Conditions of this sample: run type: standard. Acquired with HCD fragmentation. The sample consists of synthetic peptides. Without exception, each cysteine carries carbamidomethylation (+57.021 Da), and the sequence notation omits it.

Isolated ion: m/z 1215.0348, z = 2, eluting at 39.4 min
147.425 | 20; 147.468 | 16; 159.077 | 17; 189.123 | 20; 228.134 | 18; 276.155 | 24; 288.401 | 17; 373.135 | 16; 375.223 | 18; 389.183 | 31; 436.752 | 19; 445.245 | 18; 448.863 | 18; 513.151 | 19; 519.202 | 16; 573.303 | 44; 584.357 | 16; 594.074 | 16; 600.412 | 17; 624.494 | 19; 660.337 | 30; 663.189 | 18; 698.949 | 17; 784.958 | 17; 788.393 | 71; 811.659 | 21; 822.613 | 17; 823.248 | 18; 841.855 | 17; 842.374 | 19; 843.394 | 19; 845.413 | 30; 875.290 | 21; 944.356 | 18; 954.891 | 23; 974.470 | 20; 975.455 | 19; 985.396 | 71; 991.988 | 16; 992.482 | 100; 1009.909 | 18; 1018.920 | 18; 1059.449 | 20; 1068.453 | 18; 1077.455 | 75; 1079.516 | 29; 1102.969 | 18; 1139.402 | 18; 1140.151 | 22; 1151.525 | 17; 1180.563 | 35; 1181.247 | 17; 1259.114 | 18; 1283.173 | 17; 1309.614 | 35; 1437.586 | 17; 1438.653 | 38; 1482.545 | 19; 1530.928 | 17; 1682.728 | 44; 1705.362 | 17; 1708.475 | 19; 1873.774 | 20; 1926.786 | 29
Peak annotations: 189.123 y2; 276.155 y3; 375.223 y4; 1437.586 y13; 445.245 b4; 573.303 b5; 660.337 b6; 788.393 b7; 845.413 b8; 992.482 b9; 1079.516 b10; 1180.563 b11; 1309.614 b12; 1438.653 b13; 1682.728 b15; 1926.786 b17; 974.470 b9-H2O; 975.455 b9-NH3; 373.135 internal DEQ; 389.183 internal PYQ
Proposed peptide: LAPYQSQGFSTEEDEDEQVSAV
Certainty: 99%
Modifications: none
Chemical formula: C103H153N25O43
Theoretical neutral mass: 2428.0554 Da
Cleavages seen: 15 of 21
Stretches of unproven order: L1-Y4, D14-E15, D16-E17, A21-V22